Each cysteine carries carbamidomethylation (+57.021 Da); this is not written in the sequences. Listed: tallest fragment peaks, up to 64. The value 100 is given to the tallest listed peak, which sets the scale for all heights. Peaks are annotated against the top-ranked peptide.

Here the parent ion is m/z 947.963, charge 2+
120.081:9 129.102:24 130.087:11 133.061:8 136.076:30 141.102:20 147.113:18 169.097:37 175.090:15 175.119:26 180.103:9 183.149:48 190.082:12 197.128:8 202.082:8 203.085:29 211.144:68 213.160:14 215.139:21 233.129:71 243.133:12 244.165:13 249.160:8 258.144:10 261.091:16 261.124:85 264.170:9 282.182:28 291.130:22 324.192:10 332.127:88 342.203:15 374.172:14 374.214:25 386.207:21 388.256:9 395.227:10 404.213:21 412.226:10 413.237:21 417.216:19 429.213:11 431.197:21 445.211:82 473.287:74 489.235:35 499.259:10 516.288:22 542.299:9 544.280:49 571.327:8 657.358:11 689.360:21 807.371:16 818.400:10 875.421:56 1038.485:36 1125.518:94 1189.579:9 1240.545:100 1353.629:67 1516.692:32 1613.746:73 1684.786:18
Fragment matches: y1 = 175.119; y4 = 473.287; y6 = 689.360; y7 = 818.400; y8 = 875.421; y9 = 1038.485; y10 = 1125.518; y11 = 1240.545; y12 = 1353.629; y13 = 1516.692; y14 = 1613.746; y14++ = 807.371; y15 = 1684.786; b2 = 211.144; b3 = 282.182; b5 = 542.299; y8-H2O++ = 429.213; b3-H2O = 264.170; a2 = 183.149; int PA-CO = 141.102; int PA = 169.097; int PY-CO = 233.129; int PY = 261.124; int PYLD = 489.235; Y immonium = 136.076
Top candidate: LPAPYLDSYGETDQGLR
Probability correct: 99%
PTMs: none
Elemental formula: C84H127N21O29
Bonds covered: 12 of 16
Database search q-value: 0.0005
Residues the ladder does not order: L1-P2, T12-D13, Q14-L16

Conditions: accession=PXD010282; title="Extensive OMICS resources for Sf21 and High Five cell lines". The study's record names Spodoptera frugiperda and Trichoplusia ni. Conditions of this sample: strain: Sf21; material: cells; extract: tryptic peptides, high pH reversed-phase prefractionated; method: MaxQuant Andromeda peak list, HCD FTMS. Protein cleavage by trypsin. Multiply charged fragments may be listed at their singly charged m/z, since the data were charge-deconvoluted.